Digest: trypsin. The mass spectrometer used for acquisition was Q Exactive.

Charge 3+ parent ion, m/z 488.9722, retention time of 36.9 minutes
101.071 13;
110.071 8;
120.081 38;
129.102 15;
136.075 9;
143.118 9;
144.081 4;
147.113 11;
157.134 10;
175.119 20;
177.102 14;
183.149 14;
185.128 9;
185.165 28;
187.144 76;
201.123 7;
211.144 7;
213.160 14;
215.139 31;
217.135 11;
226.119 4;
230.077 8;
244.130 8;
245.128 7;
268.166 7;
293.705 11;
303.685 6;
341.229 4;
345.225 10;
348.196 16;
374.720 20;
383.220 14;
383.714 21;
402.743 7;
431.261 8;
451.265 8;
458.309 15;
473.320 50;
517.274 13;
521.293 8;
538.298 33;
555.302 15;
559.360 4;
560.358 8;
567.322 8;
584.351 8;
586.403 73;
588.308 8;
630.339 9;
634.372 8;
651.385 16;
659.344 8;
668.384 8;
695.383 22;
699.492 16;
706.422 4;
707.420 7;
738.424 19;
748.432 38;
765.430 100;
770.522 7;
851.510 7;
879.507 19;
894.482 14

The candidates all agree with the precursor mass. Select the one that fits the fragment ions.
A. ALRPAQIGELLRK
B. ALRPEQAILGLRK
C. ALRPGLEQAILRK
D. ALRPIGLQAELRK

B

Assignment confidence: 99%
Identified fragments: immonium Q = 101.071, y1-H2O = 129.102, y1 = 147.113, a2 = 157.134, b2 = 185.128, y5²⁺ = 293.705, b3 = 341.229, b6²⁺ = 348.196, b7²⁺ = 383.714, y4 = 473.320, b5 = 567.322, y5 = 586.403, b12-NH3²⁺ = 651.385, b6 = 695.383, y6 = 699.492, y7 = 770.522, a8 = 851.510, b8 = 879.507